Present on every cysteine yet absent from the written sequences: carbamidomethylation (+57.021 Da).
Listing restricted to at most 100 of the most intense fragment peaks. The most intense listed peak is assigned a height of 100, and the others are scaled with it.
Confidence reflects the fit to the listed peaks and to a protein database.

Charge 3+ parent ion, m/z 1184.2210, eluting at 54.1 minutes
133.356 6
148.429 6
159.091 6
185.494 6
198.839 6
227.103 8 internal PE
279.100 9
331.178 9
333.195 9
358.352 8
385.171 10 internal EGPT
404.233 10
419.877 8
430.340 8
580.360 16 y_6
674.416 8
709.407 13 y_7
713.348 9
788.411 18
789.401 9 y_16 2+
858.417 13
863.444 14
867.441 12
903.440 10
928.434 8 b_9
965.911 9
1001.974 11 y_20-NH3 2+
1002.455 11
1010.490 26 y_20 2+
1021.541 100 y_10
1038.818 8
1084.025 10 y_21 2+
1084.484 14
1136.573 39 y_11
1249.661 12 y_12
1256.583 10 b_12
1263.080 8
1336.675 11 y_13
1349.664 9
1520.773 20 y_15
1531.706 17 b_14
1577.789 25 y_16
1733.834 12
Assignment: EVDPSTGELQSLQM(ox)PESEGPSSLDPSQEGPTGLK(+8)
Match probability: 90%
Could also be: none
Modifications: oxidation on M14 and a heavy SILAC label on K34
Molecular formula: C141[13C]6H236N36[15N]2O61S
Theoretical neutral mass: 3549.6396 Da
Precursor error: +0.4 ppm
Explained intensity: 58%
Backbone bonds with an ion: 12 of 33
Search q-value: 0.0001
From protein: Sequestosome-1 (SQSTM1, Q13501)
Residues: 345-378
Species: Homo sapiens
Measured neutral mass: 3549.641 Da

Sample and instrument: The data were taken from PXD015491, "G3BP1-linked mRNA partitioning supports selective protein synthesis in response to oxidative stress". Species sampled: Homo sapiens. Recorded for this sample: strain: PC-3; material: cells; extract: streptavidin pull-down of APEX-biotinylated proteins; silac mix: light empty-vector APEX control and heavy APEX-G3BP1. Digestion was done with trypsin. Fragmentation by HCD; spectra measured on Orbitrap Fusion Lumos.